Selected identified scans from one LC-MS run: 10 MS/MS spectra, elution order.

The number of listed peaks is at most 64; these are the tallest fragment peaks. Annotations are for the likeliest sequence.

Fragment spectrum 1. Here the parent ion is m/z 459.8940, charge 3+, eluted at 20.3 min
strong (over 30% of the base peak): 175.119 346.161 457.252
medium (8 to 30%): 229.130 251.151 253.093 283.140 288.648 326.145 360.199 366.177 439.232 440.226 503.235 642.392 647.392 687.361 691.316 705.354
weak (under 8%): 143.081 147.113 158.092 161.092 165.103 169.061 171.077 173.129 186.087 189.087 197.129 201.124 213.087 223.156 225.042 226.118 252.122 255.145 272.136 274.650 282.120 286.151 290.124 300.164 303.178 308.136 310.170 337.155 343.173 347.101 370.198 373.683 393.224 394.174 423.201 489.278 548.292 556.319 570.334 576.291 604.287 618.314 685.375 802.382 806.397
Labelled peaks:
- 158.092: y1-NH3
- 161.092: a2
- 171.077: b2-H2O
- 175.119: y1
- 186.087: int GQ
- 189.087: b2
- 197.129: int VP
- 223.156: int HL-CO
- 229.130: y4++
- 251.151: int HL
- 253.093: int HD
- 283.140: int PGQ
- 286.151: y2-NH3
- 288.648: b5++
- 303.178: y2
- 308.136: b3-H2O
- 326.145: b3
- 337.155: b6-H2O++
- 343.173: y3-NH3
- 346.161: b6++
- 360.199: y3
- 366.177: int LHD
- 439.232: b4
- 440.226: y4-NH3
- 457.252: y4
- 503.235: int HLHD
- 548.292: a5
- 556.319: y5
- 576.291: b5
- 687.361: y6
- 691.316: b6
- 802.382: y7
Putative peptide: STHLHDMVPGQR
Reliability: 99%
Protein's organism: Madurella mycetomatis

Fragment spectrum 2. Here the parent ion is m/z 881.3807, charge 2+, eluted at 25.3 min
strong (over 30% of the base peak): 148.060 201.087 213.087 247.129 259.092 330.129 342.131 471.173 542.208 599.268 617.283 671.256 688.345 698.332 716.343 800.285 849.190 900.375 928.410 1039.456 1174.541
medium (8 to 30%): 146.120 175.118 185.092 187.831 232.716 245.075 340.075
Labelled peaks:
- 148.060: y1
- 201.087: int EA
- 213.087: b2-H2O
- 245.075: int DE
- 247.129: y2
- 259.092: int EE
- 330.129: int EEA
- 342.131: b3-H2O
- 471.173: int PDEE
- 542.208: int PDEEA
- 599.268: b5-H2O
- 617.283: b5
- 671.256: int PDEEAE
- 698.332: b6-H2O
- 716.343: b6
- 928.410: b8
- 1039.456: b9-H2O
Putative peptide: ETEKEVPDEEAEEVE
Reliability: 90%
Protein's organism: Madurella mycetomatis

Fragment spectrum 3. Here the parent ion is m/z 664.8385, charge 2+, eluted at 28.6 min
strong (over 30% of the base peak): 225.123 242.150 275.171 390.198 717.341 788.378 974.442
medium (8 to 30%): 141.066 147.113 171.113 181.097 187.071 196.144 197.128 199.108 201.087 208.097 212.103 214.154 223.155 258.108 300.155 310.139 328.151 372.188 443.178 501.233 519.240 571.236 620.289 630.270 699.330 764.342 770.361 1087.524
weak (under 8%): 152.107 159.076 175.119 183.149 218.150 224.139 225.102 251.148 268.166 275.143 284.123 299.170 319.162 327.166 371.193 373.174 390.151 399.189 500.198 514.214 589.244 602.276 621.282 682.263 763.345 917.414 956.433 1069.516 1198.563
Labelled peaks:
- 147.113: y1
- 159.076: int GE-CO
- 171.113: int LG
- 181.097: int PT-H2O
- 187.071: int GE
- 199.108: int PT
- 201.087: int EA
- 214.154: a2
- 218.150: y2
- 224.139: b2-H2O
- 225.123: b2-NH3
- 242.150: b2
- 258.108: int GEA
- 275.171: y3
- 299.170: int QLG
- 300.155: int LGE
- 310.139: int PTE-H2O
- 328.151: int PTE
- 371.193: int LGEA
- 372.188: y4-H2O
- 373.174: y4-NH3
- 390.198: y4
- 399.189: int EAPT
- 443.178: int PTEN[Deamidated]
- 500.198: int PTEN[Deamidated]G
- 501.233: y5-H2O
- 519.240: y5
- 571.236: int PTEN[Deamidated]GA
- 602.276: y6-H2O
- 620.289: y6
- 699.330: y7-H2O
- 717.341: y7
- 770.361: y8-H2O
- 788.378: y8
- 917.414: y9
- 956.433: y10-H2O
- 974.442: y10
- 1069.516: y11-H2O
- 1087.524: y11
- 1198.563: y12-NH3
Putative peptide: LQLGEAPTEN[Deamidated]GAK
Reliability: 99%
Protein's organism: Madurella mycetomatis

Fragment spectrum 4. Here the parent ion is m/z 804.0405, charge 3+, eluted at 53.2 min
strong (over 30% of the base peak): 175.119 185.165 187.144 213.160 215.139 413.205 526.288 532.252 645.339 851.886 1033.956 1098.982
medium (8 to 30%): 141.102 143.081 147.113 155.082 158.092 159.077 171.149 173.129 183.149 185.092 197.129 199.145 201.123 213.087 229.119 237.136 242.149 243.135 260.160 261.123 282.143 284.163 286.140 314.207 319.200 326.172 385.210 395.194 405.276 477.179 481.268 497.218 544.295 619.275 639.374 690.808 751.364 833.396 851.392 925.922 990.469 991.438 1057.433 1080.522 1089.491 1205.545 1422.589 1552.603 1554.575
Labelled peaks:
- 158.092: y1-NH3
- 175.119: y1
- 185.165: a2
- 213.160: b2
- 314.207: a3
- 326.172: int DLP
- 532.252: y4
- 645.339: y5
- 851.392: y15++
- 991.438: y8
- 1033.956: y18++
- 1089.491: y19-H2O++
Putative peptide: LVESMFPRPASSDC[Carbamidomethyl]ADLPMER selected as M+2
Reliability: 90%
Protein's organism: Madurella mycetomatis

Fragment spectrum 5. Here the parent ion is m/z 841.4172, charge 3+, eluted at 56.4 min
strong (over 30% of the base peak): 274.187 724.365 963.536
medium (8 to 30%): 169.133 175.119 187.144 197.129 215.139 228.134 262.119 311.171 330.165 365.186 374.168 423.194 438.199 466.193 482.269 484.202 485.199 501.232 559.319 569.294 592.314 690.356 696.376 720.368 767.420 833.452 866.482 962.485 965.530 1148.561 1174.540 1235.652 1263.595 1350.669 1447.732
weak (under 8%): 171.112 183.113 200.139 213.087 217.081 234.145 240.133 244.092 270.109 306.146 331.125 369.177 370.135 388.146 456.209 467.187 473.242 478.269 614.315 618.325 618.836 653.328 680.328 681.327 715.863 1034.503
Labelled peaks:
- 169.133: int PV-CO
- 171.112: b2
- 175.119: y1
- 187.144: int LT-CO
- 197.129: int PV
- 200.139: int NL-CO
- 213.087: int PN[Deamidated]
- 215.139: int LT
- 217.081: int SE
- 228.134: int NL
- 240.133: b3-H2O
- 244.092: int EN
- 270.109: int PN[Deamidated]G
- 274.187: y2
- 330.165: int TLD
- 331.125: int SEN
- 369.177: b4-H2O
- 388.146: int GSEN
- 482.269: y9++
- 484.202: b5-NH3
- 485.199: int PN[Deamidated]GSQ
- 501.232: b5
- 559.319: y5
- 614.315: b6
- 618.325: y12++
- 696.376: y6
- 715.863: y14-NH3++
- 724.365: y14++
- 767.420: y7
- 866.482: y8
- 963.536: y9
- 1235.652: y12
- 1350.669: y13
- 1447.732: y14
Putative peptide: LGSENLTLDMPN[Deamidated]GSQPVAHGIDVR selected as M+1
Reliability: 90%
Protein's organism: Madurella mycetomatis

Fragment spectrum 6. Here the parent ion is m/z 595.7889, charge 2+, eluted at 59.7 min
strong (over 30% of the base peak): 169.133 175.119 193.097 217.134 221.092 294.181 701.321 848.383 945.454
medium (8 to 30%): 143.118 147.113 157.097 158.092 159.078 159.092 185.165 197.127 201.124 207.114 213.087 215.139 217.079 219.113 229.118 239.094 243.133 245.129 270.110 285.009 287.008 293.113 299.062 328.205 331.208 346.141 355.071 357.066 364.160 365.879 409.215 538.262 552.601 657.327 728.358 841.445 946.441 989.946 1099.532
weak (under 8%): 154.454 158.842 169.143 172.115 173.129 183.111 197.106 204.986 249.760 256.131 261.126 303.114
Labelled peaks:
- 147.113: y1
- 193.097: a2
- 221.092: b2
- 294.181: y2
- 657.327: y5
- 728.358: y6
- 841.445: y7
Putative peptide: GYELAFTDFK
Reliability: 95%
Protein's organism: Madurella mycetomatis

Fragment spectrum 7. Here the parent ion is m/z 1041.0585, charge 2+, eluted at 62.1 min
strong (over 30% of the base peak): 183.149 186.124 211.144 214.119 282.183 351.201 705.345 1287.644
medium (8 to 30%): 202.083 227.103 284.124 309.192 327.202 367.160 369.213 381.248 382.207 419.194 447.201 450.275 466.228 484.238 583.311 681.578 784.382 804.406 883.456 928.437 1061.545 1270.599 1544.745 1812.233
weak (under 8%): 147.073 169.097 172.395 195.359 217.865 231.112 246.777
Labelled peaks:
- 183.149: int LP-CO
- 186.124: a2
- 202.083: int SN
- 211.144: int LP
- 214.119: b2
- 227.103: int PE
- 282.183: int PLA
- 284.124: int PEG
- 309.192: b3-H2O
- 327.202: b3
- 369.213: int PLAS
- 484.238: int PEGTV
- 583.311: int PEGTVV
- 705.345: y6
- 804.406: y7
- 1061.545: y10
- 1287.644: y12
Putative peptide: NVLPLASVPEGTVVSNVEEK
Reliability: 90%
Protein's organism: Madurella mycetomatis

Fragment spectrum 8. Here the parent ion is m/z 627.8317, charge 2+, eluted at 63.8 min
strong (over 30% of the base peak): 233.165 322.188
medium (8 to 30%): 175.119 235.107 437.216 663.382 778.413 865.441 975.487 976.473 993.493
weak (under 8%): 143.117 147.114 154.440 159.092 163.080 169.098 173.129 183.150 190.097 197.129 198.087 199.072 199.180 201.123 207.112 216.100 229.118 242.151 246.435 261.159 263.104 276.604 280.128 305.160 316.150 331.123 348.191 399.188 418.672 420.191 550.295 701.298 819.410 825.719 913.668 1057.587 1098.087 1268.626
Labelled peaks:
- 175.119: y1
- 198.087: int QS-H2O
- 201.123: int DL-CO
- 216.100: int QS
- 229.118: int DL
- 233.165: a2
- 235.107: int DF-CO
- 242.151: int LQ
- 261.159: b2
- 263.104: int DF
- 305.160: y2-NH3
- 316.150: int SDL
- 322.188: y2
- 331.123: int QSD
- 420.191: y3-NH3
- 437.216: y3
- 550.295: y4
- 663.382: y5
- 778.413: y6
- 865.441: y7
- 975.487: y8-H2O
- 976.473: y8-NH3
- 993.493: y8
Putative peptide: FLQSDLIDFR selected as M+1
Reliability: 99%
Protein's organism: Madurella mycetomatis

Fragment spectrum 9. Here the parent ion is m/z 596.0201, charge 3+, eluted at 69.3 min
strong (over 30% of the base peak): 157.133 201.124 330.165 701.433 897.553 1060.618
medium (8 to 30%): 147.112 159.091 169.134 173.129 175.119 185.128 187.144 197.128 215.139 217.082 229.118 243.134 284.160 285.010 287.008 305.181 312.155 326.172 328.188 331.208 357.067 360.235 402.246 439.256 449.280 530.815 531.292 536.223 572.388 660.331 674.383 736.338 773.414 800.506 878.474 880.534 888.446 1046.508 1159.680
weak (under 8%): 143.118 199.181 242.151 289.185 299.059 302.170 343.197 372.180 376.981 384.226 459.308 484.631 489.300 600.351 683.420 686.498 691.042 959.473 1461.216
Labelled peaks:
- 157.133: a2
- 175.119: y1
- 185.128: b2
- 312.155: int LTD-H2O
- 326.172: int PVE
- 328.188: int DLV
- 330.165: int LTD
- 360.235: y3
- 439.256: int PVEI
- 449.280: y8++
- 459.308: y4
- 530.815: y9++
- 572.388: y5
- 683.420: y6-H2O
- 701.433: y6
- 800.506: y7
- 880.534: y8-NH3
- 897.553: y8
- 1060.618: y9
- 1159.680: y10
Putative peptide: AILTDLVYPVEIVGKR
Reliability: 99%
Protein's organism: Madurella mycetomatis

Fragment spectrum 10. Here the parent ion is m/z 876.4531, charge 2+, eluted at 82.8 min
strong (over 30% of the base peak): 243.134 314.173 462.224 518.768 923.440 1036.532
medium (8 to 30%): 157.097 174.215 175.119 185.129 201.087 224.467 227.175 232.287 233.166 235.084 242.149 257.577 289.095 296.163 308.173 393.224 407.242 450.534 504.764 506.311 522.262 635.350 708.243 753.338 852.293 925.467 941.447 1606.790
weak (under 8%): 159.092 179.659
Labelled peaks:
- 157.097: int GV
- 185.129: int AL
- 201.087: int EA
- 227.175: int IL
- 242.149: int QI
- 243.134: int LE
- 296.163: int LEA-H2O
- 308.173: b3
- 314.173: int LEA
- 393.224: int GHVV
- 407.242: b4
- 462.224: b8++
- 506.311: b5
- 518.768: b9++
- 635.350: b6
- 923.440: b8
- 1036.532: b9
Putative peptide: IGHVVEC[Carbamidomethyl]QILEALGVD
Reliability: 85%
Protein's organism: Madurella mycetomatis

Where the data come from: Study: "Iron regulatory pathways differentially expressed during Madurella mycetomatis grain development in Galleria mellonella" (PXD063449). The sample was prepared from Madurella mycetomatis. Mycelia grown 7 days in iron-deplete medium, ground in liquid nitrogen, SDS lysis, FASP tryptic digest; 250 ng peptides on Dionex RSLCnano with Q Exactive, 2 h 13 min gradient, Top15 DDA; Proteome Discoverer search. Conditions of this sample: strain: MM55; material: mycelia; treatment: iron limitation; time: 7 days; medium: iron-deplete yeast nitrogen base with glucose and glutamine, pH 6.5; extract: SDS lysate, FASP tryptic digest. The proteins underwent trypsin digestion. Mass spectrometer Q Exactive, fragmentation HCD.